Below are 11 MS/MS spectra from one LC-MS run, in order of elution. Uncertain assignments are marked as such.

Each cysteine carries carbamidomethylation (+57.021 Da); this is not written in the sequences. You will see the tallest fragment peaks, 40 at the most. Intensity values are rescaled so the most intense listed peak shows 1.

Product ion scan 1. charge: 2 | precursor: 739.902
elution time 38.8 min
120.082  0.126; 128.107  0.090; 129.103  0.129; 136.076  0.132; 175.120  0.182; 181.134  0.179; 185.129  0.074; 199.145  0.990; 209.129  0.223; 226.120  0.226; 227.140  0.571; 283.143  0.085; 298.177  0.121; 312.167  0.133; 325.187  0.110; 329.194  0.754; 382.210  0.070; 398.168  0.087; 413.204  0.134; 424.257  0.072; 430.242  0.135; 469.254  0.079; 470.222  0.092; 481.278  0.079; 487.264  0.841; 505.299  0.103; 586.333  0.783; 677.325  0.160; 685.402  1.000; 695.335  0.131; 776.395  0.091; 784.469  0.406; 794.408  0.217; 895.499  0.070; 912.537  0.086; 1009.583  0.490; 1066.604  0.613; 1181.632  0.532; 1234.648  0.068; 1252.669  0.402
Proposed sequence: [+42.0106]-ALADGPQVVVGTPGR - likely
Annotation: 175.120 = y1; 185.129 = internal LA; 199.145 = a2; 209.129 = b2-H2O; 226.120 = internal PQ; 227.140 = b2; 283.143 = internal GPQ; 298.177 = b3; 312.167 = y3-NH3; 325.187 = internal PQV; 329.194 = y3; 382.210 = internal GPQV; 398.168 = internal DGPQ; 413.204 = b4; 424.257 = internal PQVV; 430.242 = y4; 469.254 = y5-H2O; 470.222 = b5; 487.264 = y5; 505.299 = y10^2; 586.333 = y6; 677.325 = b7-H2O; 685.402 = y7; 695.335 = b7; 776.395 = b8-H2O; 784.469 = y8; 794.408 = b8; 895.499 = y9-NH3; 912.537 = y9; 1009.583 = y10; 1066.604 = y11; 1181.632 = y12; 1234.648 = y13-H2O; 1252.669 = y13

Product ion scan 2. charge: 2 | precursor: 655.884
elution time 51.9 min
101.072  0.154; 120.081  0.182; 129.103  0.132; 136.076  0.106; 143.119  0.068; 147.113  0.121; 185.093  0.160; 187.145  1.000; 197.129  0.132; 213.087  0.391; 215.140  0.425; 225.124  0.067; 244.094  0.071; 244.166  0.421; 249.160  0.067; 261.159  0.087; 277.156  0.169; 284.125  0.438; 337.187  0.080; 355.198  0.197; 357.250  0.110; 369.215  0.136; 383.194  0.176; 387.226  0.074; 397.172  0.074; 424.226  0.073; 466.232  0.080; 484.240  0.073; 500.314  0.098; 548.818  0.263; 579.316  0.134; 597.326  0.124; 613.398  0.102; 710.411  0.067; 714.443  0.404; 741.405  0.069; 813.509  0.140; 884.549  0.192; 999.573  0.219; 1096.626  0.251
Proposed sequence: TLPDAVTIIE[+14.0157]PK - very likely
Modified residues: methylation on E10
Backbone bonds with an ion: 10 of 11
Annotation: 129.103 = y1-H2O; 147.113 = y1; 185.093 = internal PD-CO; 187.145 = a2; 197.129 = b2-H2O; 213.087 = internal PD; 215.140 = b2; 244.166 = y2; 284.125 = internal PDA; 369.215 = y3-H2O; 383.194 = internal PDAV; 387.226 = y3; 484.240 = internal PDAVT; 500.314 = y4; 548.818 = y10^2; 579.316 = b6-H2O; 597.326 = b6; 613.398 = y5; 714.443 = y6; 813.509 = y7; 884.549 = y8; 999.573 = y9; 1096.626 = y10

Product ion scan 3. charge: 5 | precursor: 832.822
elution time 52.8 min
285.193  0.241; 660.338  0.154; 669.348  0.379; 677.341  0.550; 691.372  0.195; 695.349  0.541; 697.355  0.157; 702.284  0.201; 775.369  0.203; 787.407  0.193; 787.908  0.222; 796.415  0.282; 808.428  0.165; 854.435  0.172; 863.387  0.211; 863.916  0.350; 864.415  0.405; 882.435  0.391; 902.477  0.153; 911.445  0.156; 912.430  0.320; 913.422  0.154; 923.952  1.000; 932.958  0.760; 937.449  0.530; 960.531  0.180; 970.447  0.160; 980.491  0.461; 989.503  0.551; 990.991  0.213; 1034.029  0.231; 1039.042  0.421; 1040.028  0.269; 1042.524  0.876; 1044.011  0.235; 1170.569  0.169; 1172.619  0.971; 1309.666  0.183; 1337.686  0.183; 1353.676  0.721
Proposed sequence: GTDPKDENITVVGGHSGVTIVPLFSQSN[+0.9840]HPDLSSNAELVK - likely; or GTDPKDENITVVGGHSGVTIVPLFSQ[+0.9840]SNHPDLSSNAELVK - long shot
Localization is not certain.
Annotation under the best match: 660.338 = internal PLFSQS; 695.349 = y19^3; 697.355 = internal PKDENI; 863.916 = y16^2; 864.415 = y16^2 isotope; 882.435 = b18^2; 923.952 = b19-H2O^2; 932.958 = b19^2; 937.449 = y17^2; 960.531 = y9; 970.447 = b9; 980.491 = b20-H2O^2; 989.503 = b20^2; 1039.042 = b21^2; 1042.524 = y19^2; 1170.569 = b11; 1172.619 = y11; 1309.666 = y12

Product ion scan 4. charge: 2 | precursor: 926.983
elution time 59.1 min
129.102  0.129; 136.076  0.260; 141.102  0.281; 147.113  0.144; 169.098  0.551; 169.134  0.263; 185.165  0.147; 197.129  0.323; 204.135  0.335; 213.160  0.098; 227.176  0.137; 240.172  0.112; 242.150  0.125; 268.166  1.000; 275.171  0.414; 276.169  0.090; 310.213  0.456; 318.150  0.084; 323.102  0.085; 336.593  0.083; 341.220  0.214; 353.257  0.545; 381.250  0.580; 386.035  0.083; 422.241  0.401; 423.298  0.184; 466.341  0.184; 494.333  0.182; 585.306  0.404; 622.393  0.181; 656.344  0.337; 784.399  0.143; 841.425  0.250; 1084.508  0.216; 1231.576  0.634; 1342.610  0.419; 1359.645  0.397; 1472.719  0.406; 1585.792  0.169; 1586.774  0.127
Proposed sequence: APVILQFS[+27.9949]QGGAAYFAGK - very likely
Modified residues: formylation on S8
Backbone bonds with an ion: 14 of 17
Annotation: 129.102 = y1-H2O; 136.076 = immonium Y; 141.102 = a2; 147.113 = y1; 169.098 = b2; 169.134 = internal PV-CO; 185.165 = internal VI-CO; 197.129 = internal PV; 204.135 = y2; 213.160 = internal VI; 227.176 = internal IL; 240.172 = a3; 242.150 = internal LQ; 268.166 = b3; 275.171 = y3; 310.213 = internal PVI; 353.257 = a4; 381.250 = b4; 422.241 = y4; 423.298 = internal PVIL; 466.341 = a5; 494.333 = b5; 585.306 = y5; 622.393 = b6; 656.344 = y6; 784.399 = y8; 841.425 = y9; 1084.508 = y11; 1231.576 = y12; 1342.610 = y13-NH3; 1359.645 = y13; 1472.719 = y14; 1585.792 = y15

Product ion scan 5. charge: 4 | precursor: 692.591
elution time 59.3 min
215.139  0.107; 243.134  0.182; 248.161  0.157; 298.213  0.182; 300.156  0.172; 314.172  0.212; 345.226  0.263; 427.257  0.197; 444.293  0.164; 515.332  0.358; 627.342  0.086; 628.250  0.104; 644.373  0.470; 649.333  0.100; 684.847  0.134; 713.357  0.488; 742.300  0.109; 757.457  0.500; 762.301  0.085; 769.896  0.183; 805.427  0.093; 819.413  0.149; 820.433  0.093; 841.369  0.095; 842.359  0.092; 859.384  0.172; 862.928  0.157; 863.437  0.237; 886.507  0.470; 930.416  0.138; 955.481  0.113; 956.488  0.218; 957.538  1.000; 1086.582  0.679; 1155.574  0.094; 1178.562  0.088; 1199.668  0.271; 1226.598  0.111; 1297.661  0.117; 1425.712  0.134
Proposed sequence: N[+0.9840]GTDGSLNVAIDAIGAAAAQHHFMGVTK - likely; or NGTDGSLN[+0.9840]VAIDAIGAAAAQHHFMGVTK - long shot
Localization is not certain.
Annotation under the best match: 248.161 = y2; 300.156 = internal AID; 628.250 = b7-H2O; 649.333 = y12^2; 684.847 = y13^2; 713.357 = y14^2; 742.300 = b8-H2O; 769.896 = y15^2; 805.427 = y16^2; 819.413 = y7; 841.369 = b9-H2O; 842.359 = b9-NH3; 859.384 = b9; 862.928 = y17^2; 863.437 = y17^2 isotope; 930.416 = b10; 956.488 = y8; 1155.574 = y10; 1226.598 = y11; 1297.661 = y12; 1425.712 = y14

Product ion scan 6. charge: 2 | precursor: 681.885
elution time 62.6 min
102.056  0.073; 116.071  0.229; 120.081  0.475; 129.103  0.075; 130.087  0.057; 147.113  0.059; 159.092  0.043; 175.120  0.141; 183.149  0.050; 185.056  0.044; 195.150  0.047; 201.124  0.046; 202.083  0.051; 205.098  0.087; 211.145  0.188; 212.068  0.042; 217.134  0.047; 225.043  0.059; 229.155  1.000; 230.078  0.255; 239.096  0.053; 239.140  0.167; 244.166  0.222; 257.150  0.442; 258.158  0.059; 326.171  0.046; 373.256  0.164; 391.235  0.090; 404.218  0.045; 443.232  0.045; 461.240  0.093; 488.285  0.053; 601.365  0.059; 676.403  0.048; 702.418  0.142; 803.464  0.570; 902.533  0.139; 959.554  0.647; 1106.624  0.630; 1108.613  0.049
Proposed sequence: [+42.0106]-TLFGVTTLDVVR - likely
Annotation: 116.071 = a1; 120.081 = immonium F; 175.120 = y1; 201.124 = internal VT; 205.098 = internal FG; 229.155 = a2; 239.140 = b2-H2O; 257.150 = b2; 373.256 = y3; 404.218 = b3; 443.232 = b4-H2O; 461.240 = b4; 488.285 = y4; 601.365 = y5; 702.418 = y6; 803.464 = y7; 902.533 = y8; 959.554 = y9; 1106.624 = y10

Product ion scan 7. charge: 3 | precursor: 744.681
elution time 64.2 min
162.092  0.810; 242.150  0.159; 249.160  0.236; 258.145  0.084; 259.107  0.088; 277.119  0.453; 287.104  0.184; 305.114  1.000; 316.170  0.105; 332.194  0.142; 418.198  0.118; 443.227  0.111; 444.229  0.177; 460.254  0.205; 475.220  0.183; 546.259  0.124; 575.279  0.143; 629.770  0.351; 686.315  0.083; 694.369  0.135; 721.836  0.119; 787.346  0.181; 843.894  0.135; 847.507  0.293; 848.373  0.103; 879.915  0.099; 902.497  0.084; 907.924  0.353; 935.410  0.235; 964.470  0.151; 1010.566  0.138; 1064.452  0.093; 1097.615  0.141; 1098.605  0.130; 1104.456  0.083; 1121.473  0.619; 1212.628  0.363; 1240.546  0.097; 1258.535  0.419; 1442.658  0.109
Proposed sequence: [+42.0106]-FDLGALMALHGESGTDDQGQK - likely
Annotation: 162.092 = a1; 242.150 = internal LGA; 258.145 = y2-NH3; 277.119 = a2; 287.104 = b2-H2O; 305.114 = b2; 316.170 = internal ALM; 332.194 = y3; 418.198 = b3; 443.227 = y4-NH3; 460.254 = y4; 475.220 = b4; 546.259 = b5; 575.279 = y5; 629.770 = y12^2; 686.315 = y13^2; 721.836 = y14^2; 787.346 = y15^2; 843.894 = y16^2; 848.373 = y8; 907.924 = y18^2; 935.410 = y9; 964.470 = y19^2; 1064.452 = y10; 1104.456 = y11-NH3; 1121.473 = y11; 1258.535 = y12; 1442.658 = y14

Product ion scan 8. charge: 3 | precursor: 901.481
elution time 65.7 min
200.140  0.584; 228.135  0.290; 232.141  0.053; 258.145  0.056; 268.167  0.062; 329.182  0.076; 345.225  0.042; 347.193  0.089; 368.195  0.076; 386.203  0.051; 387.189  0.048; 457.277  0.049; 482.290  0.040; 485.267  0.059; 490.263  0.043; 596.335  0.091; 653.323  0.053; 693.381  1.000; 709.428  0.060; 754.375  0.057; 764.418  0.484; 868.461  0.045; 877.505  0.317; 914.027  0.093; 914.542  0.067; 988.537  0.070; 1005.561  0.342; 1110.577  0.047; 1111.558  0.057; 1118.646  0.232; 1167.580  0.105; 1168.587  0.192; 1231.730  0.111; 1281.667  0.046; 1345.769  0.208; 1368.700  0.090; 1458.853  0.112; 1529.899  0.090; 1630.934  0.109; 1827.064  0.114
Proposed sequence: NITGVETCPVTALNLLQLAPGGHLGR isolated at M+1 - long shot
Annotation: 200.140 = a2; 228.135 = b2; 232.141 = y2; 258.145 = internal TGV; 329.182 = b3; 345.225 = y3; 347.193 = y7^2; 368.195 = b4-H2O; 386.203 = b4; 387.189 = internal TGVE; 457.277 = a5; 482.290 = y4; 485.267 = b5; 596.335 = y6; 693.381 = y7; 764.418 = y8; 877.505 = y9; 914.027 = y18^2; 988.537 = y10-NH3; 1005.561 = y10; 1118.646 = y11; 1231.730 = y12; 1345.769 = y13; 1458.853 = y14; 1529.899 = y15; 1630.934 = y16; 1827.064 = y18

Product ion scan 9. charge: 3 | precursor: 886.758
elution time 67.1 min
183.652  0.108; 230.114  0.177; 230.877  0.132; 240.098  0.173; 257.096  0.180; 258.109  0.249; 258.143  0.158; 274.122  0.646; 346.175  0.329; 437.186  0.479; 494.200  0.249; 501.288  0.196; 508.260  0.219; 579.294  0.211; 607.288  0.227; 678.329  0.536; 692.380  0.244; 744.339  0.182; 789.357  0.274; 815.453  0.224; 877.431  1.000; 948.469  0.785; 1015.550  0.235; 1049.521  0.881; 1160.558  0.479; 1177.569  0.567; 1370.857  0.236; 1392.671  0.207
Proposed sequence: LCYVALDFEQEIQTAAQS[+27.9949]SSLEK - long shot; or LCYVALDFEQEIQTAAQSS[+27.9949]SLEK - long shot; or LCYVALDFEQEIQTAAQSSS[+27.9949]LEK - long shot
Localization is not certain.
Annotation under the best match: 230.114 = internal QT; 240.098 = internal EQ-H2O; 258.109 = internal EQ; 258.143 = y2-H2O; 274.122 = b2; 437.186 = b3; 579.294 = a5; 607.288 = b5; 678.329 = y6; 789.357 = y7-NH3; 877.431 = y8; 948.469 = y9; 1049.521 = y10; 1160.558 = y11-NH3; 1177.569 = y11

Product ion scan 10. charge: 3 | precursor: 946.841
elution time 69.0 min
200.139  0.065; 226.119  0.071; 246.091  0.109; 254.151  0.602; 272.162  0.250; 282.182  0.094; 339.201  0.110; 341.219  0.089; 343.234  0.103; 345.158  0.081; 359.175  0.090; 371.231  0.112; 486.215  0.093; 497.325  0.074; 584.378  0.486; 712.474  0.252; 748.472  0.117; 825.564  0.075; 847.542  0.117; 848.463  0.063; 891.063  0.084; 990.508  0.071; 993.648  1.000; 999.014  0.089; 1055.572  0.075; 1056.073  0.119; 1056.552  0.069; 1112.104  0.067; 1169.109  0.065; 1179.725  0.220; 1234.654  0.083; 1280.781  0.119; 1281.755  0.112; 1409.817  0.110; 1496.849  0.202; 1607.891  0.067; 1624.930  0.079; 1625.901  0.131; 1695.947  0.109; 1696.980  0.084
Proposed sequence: GTIVMNLLS[+27.9949]DAAQSETWPAIKPQLVK - very likely
Modified residues: formylation on S9
Backbone bonds with an ion: 16 of 25
Annotation: 226.119 = internal PQ; 246.091 = internal MN; 254.151 = b3-H2O; 272.162 = b3; 282.182 = internal PAI; 339.201 = internal PQL; 341.219 = internal NLL; 343.234 = a4; 345.158 = internal VMN; 359.175 = internal MNL; 371.231 = b4; 497.325 = y9^2; 584.378 = y5; 712.474 = y6; 825.564 = y7; 848.463 = y15^2; 990.508 = y18-NH3^2; 993.648 = y9; 999.014 = y18^2; 1055.572 = y19^2; 1056.073 = y19^2 isotope; 1112.104 = y20^2; 1169.109 = y21^2; 1179.725 = y10; 1234.654 = y22^2; 1280.781 = y11; 1409.817 = y12; 1496.849 = y13; 1607.891 = y14-NH3; 1624.930 = y14; 1695.947 = y15

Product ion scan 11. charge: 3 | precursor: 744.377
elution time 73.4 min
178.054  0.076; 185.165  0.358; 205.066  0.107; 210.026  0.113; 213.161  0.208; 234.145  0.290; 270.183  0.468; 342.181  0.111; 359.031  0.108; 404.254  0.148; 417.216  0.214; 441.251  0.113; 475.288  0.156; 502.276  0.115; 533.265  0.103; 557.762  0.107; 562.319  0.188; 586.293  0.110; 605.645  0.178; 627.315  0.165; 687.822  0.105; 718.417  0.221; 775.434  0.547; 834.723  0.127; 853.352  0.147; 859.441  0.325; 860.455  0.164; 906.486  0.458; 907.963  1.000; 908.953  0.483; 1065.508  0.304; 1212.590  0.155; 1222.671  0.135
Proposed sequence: VLGM[+15.9949]PPFVADFLMGGVSAAVSK with a sodium ion in place of a proton (+21.982 Da); the site is not settled - very likely
Annotation: 185.165 = a2; 205.066 = internal GM[+15.9949]; 213.161 = b2; 234.145 = y2; 270.183 = b3; 342.181 = internal PPF; 404.254 = y4; 417.216 = b4; 441.251 = internal PPFV; 475.288 = y5; 562.319 = y6; 718.417 = y8; 775.434 = y9; 859.441 = y17^2; 906.486 = y10; 907.963 = y18^2; 1065.508 = b10; 1212.590 = b11

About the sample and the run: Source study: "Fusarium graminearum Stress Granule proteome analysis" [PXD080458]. The specimen is from Fusarium graminearum. The study characterises heat shock-induced stress granule-like structures in the wheat pathogen Fusarium graminearum, using purification followed by RNA-seq and proteomics. Proteins in the stress granule-enriched fraction were compared with whole-cell lysate under heat shock to find putative stress granule components, such as the mRNA export factor FgYra1. Sample conditions: extract: stress granule-enriched fraction. Digestion: trypsin. MS used: Q Exactive.